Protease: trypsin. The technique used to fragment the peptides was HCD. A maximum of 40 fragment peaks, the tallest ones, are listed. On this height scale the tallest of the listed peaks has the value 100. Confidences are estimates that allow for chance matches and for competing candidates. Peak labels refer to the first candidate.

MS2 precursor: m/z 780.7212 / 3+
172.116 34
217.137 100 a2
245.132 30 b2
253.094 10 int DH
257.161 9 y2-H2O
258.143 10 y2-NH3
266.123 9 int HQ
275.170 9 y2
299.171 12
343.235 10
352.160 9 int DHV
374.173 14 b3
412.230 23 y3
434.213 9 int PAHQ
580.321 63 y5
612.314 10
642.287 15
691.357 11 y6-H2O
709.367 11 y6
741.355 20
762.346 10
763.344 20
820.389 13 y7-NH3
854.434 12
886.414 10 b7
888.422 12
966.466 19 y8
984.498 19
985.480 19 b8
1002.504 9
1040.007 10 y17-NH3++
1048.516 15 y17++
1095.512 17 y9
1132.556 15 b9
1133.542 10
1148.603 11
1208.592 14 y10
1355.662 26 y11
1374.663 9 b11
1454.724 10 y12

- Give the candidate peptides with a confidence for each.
  * MLEFIDHVFLEEQEPAHQK (0.99)